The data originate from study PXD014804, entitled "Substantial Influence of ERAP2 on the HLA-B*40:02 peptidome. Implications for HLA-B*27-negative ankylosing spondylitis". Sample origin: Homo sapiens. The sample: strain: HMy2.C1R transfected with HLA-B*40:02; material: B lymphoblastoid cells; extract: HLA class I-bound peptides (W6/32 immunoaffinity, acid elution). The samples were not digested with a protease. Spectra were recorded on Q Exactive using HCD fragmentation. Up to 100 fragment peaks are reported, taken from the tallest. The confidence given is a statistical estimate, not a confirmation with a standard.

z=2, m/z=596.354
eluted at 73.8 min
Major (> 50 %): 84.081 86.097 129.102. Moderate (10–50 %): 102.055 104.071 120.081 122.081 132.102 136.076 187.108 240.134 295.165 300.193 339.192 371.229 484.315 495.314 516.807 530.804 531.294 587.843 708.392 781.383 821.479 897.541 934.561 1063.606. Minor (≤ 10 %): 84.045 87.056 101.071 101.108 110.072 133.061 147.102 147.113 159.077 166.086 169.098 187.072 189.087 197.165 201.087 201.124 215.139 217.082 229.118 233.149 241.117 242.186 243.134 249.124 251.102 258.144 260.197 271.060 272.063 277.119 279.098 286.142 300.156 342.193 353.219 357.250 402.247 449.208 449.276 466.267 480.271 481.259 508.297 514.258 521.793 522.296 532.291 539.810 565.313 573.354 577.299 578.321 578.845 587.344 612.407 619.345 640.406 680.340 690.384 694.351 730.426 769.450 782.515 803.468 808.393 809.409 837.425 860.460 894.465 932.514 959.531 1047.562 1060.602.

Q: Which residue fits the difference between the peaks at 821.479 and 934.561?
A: Delta = 113.082; match: leucine or isoleucine (L/I) (residue mass 113.084).

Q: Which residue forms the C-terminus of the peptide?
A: Leucine or isoleucine, symbol L/I.

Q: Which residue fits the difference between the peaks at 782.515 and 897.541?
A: Gap: 115.026 | Match: aspartate (D) | Residue mass: 115.027

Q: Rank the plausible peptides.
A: KEILKGLDYL (confident, 99%)

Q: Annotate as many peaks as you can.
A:
y1	132.102
y2	295.165
y6	708.392
y7	821.479
y8	934.561
y9	1063.606
b2	258.144
b3	371.229
b4	484.315
b5	612.407
b7	782.515
b8	897.541
b8++	449.276
b9	1060.602
b9++	530.804
y6-H2O	690.384
y7-H2O	803.468
b2-H2O	240.134
b2-NH3	241.117
b3-H2O	353.219
b9-NH3++	522.296
a1	101.108
prec-H2O++	587.344
prec-NH3++	587.843
int(GLD)	286.142
E-H2O immonium	84.045
K-NH3 immonium	84.081
L/I immonium	86.097
E immonium	102.055
Y immonium	136.076

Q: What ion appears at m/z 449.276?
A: The ion b8++ accounts for m/z 449.276: the first 8 residues (KEILKGLD), charge 2+.